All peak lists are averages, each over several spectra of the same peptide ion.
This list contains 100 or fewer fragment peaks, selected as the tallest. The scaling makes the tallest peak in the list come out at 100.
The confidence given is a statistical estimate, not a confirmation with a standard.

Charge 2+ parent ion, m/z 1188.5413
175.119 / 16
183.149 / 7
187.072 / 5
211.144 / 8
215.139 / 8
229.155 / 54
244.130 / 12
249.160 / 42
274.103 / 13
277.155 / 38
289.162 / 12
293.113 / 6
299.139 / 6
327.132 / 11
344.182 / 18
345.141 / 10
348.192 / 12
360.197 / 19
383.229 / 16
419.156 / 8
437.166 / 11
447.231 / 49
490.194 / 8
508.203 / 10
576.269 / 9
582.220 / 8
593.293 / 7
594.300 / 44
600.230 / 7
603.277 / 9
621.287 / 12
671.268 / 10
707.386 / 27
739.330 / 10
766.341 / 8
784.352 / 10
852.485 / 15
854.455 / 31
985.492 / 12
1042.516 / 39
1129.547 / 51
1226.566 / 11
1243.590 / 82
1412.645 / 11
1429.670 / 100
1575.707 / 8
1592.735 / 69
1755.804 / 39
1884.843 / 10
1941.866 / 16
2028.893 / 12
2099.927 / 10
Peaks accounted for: 175.119 y1, 187.072 GE internal, 249.160 a2, 274.103 SGE internal, 277.155 b2, 289.162 y2, 293.113 EY internal, 299.139 YY-CO internal, 327.132 YY internal, 345.141 ASGE internal, 348.192 b3, 360.197 y3, 437.166 SGEY internal, 447.231 y4, 593.293 a6, 594.300 y5, 603.277 b6-H2O, 621.287 b6, 707.386 y6, 766.341 b7-H2O, 784.352 b7, 854.455 y7, 985.492 y8, 1042.516 y9, 1129.547 y10, 1226.566 y11-NH3, 1243.590 y11, 1412.645 y12-NH3, 1429.670 y12, 1575.707 y13-NH3, 1592.735 y13, 1755.804 y14, 1884.843 y15, 1941.866 y16, 2028.893 y17, 2099.927 y18
Top hit: YLASGEYYWNSGMFLFSANR - 0.99
Formula: C111H150N26O31S | Bond coverage: 18 of 19

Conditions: In terms of species, the sample is from Escherichia coli. Ions fragmented via HCD.